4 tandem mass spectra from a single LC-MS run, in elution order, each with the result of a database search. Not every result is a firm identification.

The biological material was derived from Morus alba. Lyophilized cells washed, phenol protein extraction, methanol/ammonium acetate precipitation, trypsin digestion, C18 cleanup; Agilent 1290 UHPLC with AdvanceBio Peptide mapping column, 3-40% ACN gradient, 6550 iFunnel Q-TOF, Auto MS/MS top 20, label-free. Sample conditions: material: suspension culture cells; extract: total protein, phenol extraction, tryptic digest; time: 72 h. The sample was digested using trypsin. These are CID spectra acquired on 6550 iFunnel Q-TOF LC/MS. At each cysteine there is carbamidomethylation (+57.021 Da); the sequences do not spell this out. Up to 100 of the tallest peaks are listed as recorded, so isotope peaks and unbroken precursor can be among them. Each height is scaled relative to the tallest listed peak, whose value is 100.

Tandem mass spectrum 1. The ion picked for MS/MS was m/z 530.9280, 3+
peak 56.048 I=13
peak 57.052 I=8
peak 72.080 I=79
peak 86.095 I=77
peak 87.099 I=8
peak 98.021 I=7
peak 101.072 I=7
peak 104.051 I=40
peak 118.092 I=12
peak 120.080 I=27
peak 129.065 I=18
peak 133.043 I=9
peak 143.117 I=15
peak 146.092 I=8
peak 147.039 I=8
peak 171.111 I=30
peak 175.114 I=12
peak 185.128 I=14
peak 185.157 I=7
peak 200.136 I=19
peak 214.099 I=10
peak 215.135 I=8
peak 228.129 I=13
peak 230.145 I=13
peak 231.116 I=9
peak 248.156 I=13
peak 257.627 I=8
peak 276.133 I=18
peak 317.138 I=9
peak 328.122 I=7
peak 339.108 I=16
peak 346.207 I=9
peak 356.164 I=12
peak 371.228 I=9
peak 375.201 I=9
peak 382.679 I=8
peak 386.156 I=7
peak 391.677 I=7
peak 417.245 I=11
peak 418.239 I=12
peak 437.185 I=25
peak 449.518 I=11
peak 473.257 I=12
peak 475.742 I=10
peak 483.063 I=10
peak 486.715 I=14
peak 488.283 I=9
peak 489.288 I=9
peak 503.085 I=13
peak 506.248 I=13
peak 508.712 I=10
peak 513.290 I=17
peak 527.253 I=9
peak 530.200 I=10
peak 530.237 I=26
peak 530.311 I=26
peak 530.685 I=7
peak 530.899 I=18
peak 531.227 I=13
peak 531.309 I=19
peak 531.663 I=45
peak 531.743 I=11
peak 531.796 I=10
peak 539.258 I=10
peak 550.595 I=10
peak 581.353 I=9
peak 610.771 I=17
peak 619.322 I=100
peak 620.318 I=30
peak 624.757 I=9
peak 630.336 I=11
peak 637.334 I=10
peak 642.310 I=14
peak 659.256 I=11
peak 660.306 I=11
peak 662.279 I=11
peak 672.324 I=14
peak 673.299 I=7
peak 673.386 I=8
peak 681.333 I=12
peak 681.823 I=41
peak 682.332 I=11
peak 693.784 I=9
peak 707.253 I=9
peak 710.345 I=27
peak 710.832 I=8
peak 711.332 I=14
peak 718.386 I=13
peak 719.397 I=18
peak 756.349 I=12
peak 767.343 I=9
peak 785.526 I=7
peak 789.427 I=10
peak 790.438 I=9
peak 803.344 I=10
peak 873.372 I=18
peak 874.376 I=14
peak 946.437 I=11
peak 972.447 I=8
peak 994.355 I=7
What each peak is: 417.245 y3 +LER, 488.283 y4 +A, 619.322 y5 +M, 718.386 y6 +V, 789.427 y7 +A, 539.258 y10++ +GAC, 710.832 y13++ +E[Methyl]EA, 171.111 b2 +VA, 642.310 b7, 873.372 b9 +CA, 972.447 b10 +V, 143.117 a2, 72.080 imm V, 86.095 imm L/I, 104.051 imm M, 133.043 imm C(cam), 87.099 imm L/I M+1, 874.376 b9 M+1
Leading candidate: VAE[Methyl]EAGACAVMALER, tentative, 45%; else VAEE[Methyl]AGACAVMALER, tentative, 40%; else other, speculative, 15%
The peaks do not settle the modification site.
Source protein: pyridoxal 5'-phosphate synthase (glutamine hydrolyzing) (L484_022003, W9RXB1)

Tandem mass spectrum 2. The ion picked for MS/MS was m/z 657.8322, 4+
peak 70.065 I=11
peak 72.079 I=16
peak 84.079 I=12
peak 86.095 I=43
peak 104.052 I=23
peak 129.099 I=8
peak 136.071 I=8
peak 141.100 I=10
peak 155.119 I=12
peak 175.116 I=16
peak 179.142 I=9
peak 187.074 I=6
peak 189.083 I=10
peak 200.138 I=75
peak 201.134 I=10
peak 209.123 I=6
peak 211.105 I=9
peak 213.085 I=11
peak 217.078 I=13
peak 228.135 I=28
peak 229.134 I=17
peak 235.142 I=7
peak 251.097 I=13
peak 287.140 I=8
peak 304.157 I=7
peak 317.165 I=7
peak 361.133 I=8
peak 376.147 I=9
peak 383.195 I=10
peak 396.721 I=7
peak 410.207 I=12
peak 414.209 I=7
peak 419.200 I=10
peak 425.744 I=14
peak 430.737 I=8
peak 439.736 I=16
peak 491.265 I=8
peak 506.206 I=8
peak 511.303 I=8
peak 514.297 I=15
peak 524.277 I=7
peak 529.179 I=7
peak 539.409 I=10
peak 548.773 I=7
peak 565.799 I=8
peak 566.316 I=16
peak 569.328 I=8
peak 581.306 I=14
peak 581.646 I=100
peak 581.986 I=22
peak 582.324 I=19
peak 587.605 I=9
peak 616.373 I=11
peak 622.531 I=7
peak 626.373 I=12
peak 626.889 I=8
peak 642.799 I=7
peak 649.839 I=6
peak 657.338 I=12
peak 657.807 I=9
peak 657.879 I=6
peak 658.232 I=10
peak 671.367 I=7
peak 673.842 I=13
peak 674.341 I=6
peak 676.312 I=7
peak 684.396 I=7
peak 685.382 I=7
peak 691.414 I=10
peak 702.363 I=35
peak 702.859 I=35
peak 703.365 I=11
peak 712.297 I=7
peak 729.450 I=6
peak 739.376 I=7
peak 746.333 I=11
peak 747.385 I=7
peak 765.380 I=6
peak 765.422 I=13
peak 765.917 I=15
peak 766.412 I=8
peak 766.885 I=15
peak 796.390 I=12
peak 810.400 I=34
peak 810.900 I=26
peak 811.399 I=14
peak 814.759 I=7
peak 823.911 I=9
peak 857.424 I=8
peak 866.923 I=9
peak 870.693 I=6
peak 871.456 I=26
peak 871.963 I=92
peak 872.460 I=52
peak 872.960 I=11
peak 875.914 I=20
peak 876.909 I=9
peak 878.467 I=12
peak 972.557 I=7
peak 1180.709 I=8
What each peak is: 175.116 y1 +R, 616.373 y5, 565.799 y10++, 673.842 y12++ +SE, 702.363 y13++ +G, 766.885 y14++ +E, 810.400 y15++ +S, 875.914 y16++ +M, 796.390 y22+++, 304.157 b5++, 878.467 b8 +ISA, 439.736 b8++, 548.773 b10++ +MS, 200.138 y3-NH3++, 866.923 y16-H2O++, 430.737 b8-H2O++, 676.312 b13-H2O++, 361.133 SEGS internal, 72.079 imm V, 84.079 imm K-NH3, 86.095 imm L/I, 104.052 imm M, 674.341 y12++ M+1, 702.859 y13++ M+1, 703.365 y13++ M+2, 810.900 y15++ M+1, 811.399 y15++ M+2
Leading candidate: LQHDLISAMSEGSEANSE[Methyl]VAELKR, speculative, 25%; else LQHDLISAMSEGSEANSEVAE[Methyl]LKR, speculative, 10%; else other, fair, 65%
The peaks do not settle the modification site.

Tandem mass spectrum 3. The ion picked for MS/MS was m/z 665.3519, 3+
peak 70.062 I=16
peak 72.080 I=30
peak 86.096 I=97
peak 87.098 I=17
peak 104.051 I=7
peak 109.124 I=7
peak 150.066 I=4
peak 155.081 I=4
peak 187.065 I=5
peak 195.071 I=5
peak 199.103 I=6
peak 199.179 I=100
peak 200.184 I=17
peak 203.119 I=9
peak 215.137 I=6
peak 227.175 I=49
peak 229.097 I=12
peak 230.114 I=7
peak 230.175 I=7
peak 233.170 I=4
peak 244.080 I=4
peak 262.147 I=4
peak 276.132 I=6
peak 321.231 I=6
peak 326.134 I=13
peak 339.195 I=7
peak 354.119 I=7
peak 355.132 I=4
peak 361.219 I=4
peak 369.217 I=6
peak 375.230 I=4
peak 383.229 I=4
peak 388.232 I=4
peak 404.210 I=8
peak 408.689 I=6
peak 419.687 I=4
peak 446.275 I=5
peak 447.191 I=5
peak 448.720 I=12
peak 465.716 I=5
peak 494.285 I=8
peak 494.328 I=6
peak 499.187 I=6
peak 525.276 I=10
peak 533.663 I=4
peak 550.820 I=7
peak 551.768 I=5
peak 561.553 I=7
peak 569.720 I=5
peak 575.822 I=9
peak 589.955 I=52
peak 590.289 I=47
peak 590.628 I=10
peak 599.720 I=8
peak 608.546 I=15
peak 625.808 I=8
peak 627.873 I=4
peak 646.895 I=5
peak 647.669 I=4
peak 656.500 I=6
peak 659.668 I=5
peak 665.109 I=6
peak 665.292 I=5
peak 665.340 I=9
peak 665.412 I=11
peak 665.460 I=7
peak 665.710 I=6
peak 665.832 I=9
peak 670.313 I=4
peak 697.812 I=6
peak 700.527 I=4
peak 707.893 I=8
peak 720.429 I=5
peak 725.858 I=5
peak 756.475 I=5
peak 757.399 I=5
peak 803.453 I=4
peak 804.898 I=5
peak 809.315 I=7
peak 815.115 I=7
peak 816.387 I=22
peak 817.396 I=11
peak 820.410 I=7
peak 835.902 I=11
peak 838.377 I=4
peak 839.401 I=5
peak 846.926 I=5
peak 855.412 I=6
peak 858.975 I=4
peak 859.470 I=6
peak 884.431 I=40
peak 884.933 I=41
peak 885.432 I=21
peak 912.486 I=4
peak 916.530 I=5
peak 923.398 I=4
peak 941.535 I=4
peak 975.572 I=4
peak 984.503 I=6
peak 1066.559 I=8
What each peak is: -
Leading candidate: unidentified

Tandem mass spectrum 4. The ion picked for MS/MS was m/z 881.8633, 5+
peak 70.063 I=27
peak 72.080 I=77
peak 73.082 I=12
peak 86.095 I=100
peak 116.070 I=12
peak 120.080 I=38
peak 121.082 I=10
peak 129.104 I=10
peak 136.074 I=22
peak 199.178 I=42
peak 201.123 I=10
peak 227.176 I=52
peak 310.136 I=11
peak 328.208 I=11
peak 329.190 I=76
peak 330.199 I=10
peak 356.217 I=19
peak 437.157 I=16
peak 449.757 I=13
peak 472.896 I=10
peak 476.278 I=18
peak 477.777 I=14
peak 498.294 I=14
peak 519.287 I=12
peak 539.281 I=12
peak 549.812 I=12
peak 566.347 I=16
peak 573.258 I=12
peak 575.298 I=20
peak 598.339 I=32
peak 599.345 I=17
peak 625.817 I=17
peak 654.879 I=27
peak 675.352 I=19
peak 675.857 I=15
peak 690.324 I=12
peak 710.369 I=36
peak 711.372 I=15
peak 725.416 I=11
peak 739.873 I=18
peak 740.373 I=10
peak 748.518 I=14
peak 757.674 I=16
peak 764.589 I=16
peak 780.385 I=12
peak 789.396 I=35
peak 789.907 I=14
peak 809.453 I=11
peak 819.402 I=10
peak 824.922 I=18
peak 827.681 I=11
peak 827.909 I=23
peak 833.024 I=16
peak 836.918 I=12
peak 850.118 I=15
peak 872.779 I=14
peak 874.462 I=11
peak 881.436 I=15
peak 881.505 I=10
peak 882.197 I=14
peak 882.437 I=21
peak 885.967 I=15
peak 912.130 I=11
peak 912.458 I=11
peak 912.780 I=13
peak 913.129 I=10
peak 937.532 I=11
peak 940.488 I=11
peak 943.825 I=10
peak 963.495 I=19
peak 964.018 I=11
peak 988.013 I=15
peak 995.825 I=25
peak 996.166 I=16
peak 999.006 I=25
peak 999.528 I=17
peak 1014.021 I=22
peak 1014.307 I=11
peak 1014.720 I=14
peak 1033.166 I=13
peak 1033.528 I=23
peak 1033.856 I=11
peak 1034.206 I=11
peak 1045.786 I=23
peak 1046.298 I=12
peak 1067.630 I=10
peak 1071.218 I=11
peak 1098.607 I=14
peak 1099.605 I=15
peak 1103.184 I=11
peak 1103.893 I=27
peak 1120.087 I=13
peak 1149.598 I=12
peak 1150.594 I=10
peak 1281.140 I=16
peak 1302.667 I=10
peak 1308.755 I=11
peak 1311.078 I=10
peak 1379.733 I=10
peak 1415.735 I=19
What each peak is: 329.190 y3 +PGR, 710.369 y6 +PFH, 809.453 y7 +V, 1149.598 y11, 575.298 y11++, 625.817 y12++ +T, 675.352 y13++ +V, 739.873 y14++ +E, 789.396 y15++ +V, 824.922 y16++ +A, 874.462 y17++ +V, 988.013 y20++ +AGV, 912.130 y26+++, 1033.166 y29+++ +ISY, 227.176 b2 +LL, 356.217 b3 +E, 566.347 b5 +PI, 476.278 b8++ +KEQ, 1098.607 b9 +F, 549.812 b9++, 598.339 b10++ +P, 1308.755 b11 +I, 654.879 b11++, 940.488 b16++, 1014.021 b17++ +F, 780.385 y15-H2O++, 1099.605 y22-H2O++, 199.178 a2, 201.123 IS internal, 70.063 imm P, 72.080 imm V, 86.095 imm L/I, 120.080 imm F, 136.074 imm Y, 73.082 imm V M+1, 121.082 imm F M+1, 675.857 y13++ M+1, 711.372 y6 M+1, 740.373 y14++ M+1, 912.458 y26+++ M+1, 1150.594 y11 M+1
Leading candidate: LLEPIKEQFPIISYADFYQLAGVVAVEVTGGPEVPFHPGR with a sodium ion in place of a proton (+21.982 Da) (unlocalised), good, 90%
Source protein: L-ascorbate peroxidase (APX, A0A2P1EDR3)